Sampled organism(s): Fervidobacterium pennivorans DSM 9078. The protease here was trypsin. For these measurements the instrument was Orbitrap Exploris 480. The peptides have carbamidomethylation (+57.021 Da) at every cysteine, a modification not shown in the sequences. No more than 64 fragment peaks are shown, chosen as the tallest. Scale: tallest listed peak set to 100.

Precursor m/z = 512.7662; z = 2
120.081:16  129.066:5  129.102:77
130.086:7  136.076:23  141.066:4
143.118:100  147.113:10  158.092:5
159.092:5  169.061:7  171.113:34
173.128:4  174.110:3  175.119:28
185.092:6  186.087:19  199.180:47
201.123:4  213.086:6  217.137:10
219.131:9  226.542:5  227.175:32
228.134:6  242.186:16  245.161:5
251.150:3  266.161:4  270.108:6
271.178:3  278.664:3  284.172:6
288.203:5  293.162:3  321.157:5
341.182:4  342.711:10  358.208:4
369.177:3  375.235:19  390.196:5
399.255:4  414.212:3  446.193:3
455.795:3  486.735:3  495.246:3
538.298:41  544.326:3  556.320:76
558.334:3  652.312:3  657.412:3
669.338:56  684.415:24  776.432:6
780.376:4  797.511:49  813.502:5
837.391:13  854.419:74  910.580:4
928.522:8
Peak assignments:
* 175.119 = y1 +R
* 288.203 = y2 +L
* 375.235 = y3 +S
* 538.298 = y4 +Y
* 669.338 = y5 +M
* 854.419 = y7 +GQ
* 171.113 = b2 +GL
* 228.134 = b3 +G
* 158.092 = y1-17
* 271.178 = y2-17
* 358.208 = y3-17
* 652.312 = y5-17
* 780.376 = y6-17
* 390.196 = y6-18^2
* 837.391 = y7-17
* 143.118 = a2
* 173.128 = internal-SL-28
* 186.087 = internal-GQ
* 201.123 = internal-SL
* 136.076 = immonium Y
Plausible peptides:
  GLGQMYSLR, confident, 99%
Mods: none | Monoisotopic mass: 1023.5172 Da | Mass error: +0.7 ppm | Share of listed intensity explained: 46% | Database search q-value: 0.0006 | Source protein: Glycogen synthase (glgA, H9UAQ9) | Neutral mass: 1023.518 Da | Residues whose order the peaks leave open: G1-L2